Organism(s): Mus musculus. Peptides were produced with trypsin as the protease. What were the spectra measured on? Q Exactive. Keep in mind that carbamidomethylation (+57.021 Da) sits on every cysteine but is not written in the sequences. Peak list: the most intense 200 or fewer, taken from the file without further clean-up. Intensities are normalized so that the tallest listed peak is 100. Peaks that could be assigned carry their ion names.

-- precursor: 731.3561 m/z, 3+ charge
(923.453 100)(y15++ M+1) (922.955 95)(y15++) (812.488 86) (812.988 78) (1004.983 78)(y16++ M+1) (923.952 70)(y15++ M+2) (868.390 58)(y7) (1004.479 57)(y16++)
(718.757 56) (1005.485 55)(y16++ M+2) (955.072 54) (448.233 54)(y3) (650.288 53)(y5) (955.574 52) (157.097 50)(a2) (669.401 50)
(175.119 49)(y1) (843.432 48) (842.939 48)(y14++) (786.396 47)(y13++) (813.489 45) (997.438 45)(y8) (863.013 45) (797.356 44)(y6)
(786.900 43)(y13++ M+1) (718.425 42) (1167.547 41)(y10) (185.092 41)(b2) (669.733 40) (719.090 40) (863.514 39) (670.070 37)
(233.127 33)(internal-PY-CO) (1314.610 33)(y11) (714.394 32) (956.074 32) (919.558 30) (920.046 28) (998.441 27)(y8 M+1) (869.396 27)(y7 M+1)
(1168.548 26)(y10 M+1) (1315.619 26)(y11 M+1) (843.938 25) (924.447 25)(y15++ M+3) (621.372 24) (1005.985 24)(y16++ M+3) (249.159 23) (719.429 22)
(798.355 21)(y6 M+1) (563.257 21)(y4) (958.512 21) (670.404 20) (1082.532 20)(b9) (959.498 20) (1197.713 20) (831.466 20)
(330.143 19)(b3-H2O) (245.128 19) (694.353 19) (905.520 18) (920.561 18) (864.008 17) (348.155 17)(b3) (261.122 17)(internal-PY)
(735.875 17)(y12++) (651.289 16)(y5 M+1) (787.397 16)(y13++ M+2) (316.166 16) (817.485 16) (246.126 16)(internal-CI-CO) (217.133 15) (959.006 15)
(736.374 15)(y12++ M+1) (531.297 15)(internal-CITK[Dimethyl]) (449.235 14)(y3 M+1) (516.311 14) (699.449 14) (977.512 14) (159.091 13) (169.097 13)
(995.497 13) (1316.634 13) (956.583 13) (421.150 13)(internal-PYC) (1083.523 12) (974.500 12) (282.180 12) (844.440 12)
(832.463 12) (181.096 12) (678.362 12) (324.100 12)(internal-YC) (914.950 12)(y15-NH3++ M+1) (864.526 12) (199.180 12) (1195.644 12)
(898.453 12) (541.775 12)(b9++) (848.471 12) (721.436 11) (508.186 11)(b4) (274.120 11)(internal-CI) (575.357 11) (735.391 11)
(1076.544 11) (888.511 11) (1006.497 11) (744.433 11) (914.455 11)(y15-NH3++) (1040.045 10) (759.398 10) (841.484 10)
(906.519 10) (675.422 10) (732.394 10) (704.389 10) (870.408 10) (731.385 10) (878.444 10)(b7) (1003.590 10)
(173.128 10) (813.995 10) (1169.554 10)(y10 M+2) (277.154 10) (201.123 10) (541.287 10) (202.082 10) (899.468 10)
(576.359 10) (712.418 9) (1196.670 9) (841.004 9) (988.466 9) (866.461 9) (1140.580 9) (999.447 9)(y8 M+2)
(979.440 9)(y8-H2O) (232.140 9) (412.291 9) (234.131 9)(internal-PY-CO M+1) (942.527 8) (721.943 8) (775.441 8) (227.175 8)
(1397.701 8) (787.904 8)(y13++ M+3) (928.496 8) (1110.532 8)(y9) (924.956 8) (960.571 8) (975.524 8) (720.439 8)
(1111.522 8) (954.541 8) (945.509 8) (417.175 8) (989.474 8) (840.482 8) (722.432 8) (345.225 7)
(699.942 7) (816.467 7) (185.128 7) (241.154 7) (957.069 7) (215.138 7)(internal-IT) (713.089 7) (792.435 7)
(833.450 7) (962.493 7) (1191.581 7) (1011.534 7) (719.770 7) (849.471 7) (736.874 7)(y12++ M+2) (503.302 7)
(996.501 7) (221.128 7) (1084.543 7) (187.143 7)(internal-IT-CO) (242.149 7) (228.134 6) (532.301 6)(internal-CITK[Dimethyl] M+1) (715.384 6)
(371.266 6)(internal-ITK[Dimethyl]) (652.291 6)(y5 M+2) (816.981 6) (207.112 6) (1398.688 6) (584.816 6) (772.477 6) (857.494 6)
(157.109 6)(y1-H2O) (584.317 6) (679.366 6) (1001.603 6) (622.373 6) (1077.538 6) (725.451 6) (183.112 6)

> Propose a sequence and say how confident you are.
#1 SPYCITK[Dimethyl]FGIEAFSDCLR (0.90)

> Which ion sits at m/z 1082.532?
The peak at m/z 1082.532 is the ion b9, which here means the first 9 residues (SPYCITKFG), charge 1+.